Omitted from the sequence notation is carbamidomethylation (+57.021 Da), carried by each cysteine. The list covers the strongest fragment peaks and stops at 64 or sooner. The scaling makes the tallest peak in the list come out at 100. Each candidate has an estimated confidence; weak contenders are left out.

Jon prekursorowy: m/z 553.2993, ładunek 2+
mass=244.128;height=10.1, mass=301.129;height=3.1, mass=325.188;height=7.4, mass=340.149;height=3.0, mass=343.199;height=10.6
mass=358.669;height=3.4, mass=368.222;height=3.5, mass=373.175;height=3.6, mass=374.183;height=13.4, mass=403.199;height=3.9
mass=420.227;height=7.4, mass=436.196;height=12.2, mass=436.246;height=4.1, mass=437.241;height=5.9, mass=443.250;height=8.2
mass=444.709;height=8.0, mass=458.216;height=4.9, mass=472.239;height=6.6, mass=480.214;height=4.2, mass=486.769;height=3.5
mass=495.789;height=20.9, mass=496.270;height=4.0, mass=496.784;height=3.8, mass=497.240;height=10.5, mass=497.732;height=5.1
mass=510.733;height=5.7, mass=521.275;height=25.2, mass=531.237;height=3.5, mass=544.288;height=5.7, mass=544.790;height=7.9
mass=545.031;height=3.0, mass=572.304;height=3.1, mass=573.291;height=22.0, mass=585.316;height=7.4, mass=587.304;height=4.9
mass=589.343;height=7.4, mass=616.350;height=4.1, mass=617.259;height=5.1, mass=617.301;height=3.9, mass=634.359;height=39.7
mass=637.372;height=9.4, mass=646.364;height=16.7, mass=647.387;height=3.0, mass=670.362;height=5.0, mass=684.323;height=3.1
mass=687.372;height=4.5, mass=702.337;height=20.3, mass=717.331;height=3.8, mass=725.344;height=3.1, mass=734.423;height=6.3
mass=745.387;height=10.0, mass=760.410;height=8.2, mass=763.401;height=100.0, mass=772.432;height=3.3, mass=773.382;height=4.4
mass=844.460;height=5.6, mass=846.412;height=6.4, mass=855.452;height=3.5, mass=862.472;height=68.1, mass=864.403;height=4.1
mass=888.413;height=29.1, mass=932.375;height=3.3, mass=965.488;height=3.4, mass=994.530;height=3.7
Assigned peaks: 244.13 [b2] | 325.19 [b3-H2O] | 343.20 [b3] | 403.20 [y3-NH3] | 420.23 [y3] | 443.25 [internal VEIT] | 472.24 [b4] | 495.79 [y8^2] | 521.28 [y4] | 544.29 [p-H2O^2] | 544.79 [p-NH3^2] | 585.32 [b5] | 616.35 [y5-H2O] | 634.36 [y5] | 745.39 [y6-H2O] | 763.40 [y6] | 844.46 [y7-H2O] | 846.41 [b7] | 862.47 [y7]
Ranked matches:
#1 DKVEITCLK - 50%
#2 DKVEITCIK - 50%
The sequence fits with Ile and with Leu.

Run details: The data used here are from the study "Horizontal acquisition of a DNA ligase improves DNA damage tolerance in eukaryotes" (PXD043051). Sample: Adineta vaga. For digestion, trypsin was used. The measurements were made on timsTOF Pro.